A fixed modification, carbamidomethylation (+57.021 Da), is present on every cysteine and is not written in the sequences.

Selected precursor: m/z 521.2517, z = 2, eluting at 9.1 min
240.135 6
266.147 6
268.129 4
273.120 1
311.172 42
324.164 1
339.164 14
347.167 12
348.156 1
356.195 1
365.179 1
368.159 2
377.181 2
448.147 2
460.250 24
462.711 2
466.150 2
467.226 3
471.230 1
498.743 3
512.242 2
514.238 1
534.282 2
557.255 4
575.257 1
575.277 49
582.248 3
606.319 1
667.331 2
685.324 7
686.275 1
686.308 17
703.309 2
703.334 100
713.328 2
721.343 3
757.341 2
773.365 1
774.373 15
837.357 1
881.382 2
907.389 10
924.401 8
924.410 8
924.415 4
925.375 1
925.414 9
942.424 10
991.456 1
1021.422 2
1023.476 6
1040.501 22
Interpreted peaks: y3 +GDR = 347.17; y4 +L = 460.25; y5 +D = 575.28; y6 +Q = 703.33; y7 +A = 774.37; y9 +N[Ammonia-loss]A = 942.42; b3 +VN[Ammonia-loss]A = 268.13; b4 +A = 339.16; b5 +Q = 467.23; b6 +D = 582.25; y2-NH3 = 273.12; y6-H2O = 685.32; y6-NH3 = 686.31; y7-NH3 = 757.34; y9-H2O = 924.42; y9-H2O++ = 462.71; a3 = 240.14; a4 = 311.17; prec-H2O++ = 512.24
Leading candidate: VN[Ammonia-loss]AAQDLGDR (confidence 0.75)

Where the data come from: The sample originates from Akkermansia muciniphila ATCC BAA-835. The sample was digested using trypsin. What were the spectra measured on? timsTOF Pro.